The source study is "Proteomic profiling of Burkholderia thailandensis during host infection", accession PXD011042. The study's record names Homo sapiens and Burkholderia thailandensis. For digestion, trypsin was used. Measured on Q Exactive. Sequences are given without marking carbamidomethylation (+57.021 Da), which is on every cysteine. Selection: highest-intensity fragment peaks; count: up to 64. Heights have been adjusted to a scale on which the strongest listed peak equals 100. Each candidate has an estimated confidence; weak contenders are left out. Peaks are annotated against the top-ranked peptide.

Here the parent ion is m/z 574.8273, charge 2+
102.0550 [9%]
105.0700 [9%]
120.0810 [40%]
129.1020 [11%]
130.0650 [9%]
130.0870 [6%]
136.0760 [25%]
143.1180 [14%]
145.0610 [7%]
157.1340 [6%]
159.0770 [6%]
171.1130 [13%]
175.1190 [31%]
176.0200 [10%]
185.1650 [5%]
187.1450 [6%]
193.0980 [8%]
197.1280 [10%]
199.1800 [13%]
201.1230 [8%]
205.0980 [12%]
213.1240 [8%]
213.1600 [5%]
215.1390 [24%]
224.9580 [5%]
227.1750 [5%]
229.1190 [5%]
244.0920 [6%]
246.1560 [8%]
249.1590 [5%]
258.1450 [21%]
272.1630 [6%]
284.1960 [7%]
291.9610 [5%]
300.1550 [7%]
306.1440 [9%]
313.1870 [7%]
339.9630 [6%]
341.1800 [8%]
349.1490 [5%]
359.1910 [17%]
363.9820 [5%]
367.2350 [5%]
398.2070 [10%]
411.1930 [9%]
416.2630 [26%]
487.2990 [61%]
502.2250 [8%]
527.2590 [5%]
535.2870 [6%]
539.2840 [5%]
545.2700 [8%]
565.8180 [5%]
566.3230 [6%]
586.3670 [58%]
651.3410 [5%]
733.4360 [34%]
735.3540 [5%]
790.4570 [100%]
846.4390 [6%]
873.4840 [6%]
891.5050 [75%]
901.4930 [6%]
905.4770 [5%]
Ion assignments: 175.1190 is y1; 246.1560 is y2; 416.2630 is y4; 487.2990 is y5; 586.3670 is y6; 733.4360 is y7; 790.4570 is y8; 891.5050 is y9; 145.0610 is b2; 258.1450 is b3; 359.1910 is b4; 341.1800 is b4-H2O; 398.2070 is b5-H2O; 545.2700 is b6-H2O; 565.8180 is prec-H2O(2+); 143.1180 is GL-CO internal; 159.0770 is TG internal; 171.1130 is GL internal; 187.1450 is LT-CO internal; 197.1280 is LT-H2O internal; 205.0980 is GF internal; 215.1390 is LT internal; 272.1630 is GLT internal; 306.1440 is TGF internal; 313.1870 is AGLA internal; 120.0810 is imm F; 566.3230 is prec-H2O(2+) isotope
Likeliest peptide: SGLTGFVAGLAR (99%)
Chemical formula: C51H85N15O15
Calculated monoisotopic mass: 1147.6350 Da
Share of listed intensity explained: 70%
Bond coverage: 9 of 11
Order not shown by the fragments: S1-G2, G9-L10